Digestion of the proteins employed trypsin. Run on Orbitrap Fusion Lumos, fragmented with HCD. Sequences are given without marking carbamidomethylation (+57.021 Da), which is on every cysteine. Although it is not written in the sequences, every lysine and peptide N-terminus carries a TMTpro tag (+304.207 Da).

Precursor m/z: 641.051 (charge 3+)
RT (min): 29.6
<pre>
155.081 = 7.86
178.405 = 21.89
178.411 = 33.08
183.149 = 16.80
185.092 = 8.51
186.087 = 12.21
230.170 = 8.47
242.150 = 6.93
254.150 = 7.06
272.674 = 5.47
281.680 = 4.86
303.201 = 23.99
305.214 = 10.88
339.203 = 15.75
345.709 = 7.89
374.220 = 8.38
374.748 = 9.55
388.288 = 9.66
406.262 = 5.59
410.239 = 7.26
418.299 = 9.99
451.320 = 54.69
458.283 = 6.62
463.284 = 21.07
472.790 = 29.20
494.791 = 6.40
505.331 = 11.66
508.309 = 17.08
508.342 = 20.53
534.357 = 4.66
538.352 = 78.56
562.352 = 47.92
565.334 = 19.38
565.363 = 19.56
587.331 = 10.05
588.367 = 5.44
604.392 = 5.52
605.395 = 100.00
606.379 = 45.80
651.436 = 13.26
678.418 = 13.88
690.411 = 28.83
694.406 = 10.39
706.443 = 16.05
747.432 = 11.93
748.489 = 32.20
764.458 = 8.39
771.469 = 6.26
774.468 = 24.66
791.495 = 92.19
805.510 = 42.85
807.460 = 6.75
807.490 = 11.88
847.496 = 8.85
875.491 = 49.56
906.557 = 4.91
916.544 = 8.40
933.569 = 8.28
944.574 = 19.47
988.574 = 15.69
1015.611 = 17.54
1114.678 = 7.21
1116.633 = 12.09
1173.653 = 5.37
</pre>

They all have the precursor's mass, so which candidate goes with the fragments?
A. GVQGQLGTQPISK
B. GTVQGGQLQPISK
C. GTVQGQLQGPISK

C
How many b and y ions does each candidate match? 6 for A, 10 for B and 15 for C.

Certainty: 99%
Assigned peaks: y1 at 451.32; y2 at 538.35; y3 at 651.44; y4 at 748.49; y4^2 at 374.75; y5 at 805.51; y6 at 933.57; b2 at 463.28; b3 at 562.35; b4 at 690.41; b5 at 747.43; b6 at 875.49; b7 at 988.57; b8 at 1116.63; b9 at 1173.65; y6-NH3 at 916.54; y6-H2O^2 at 458.28; a3 at 534.36; a6 at 847.50; intact tag at 305.21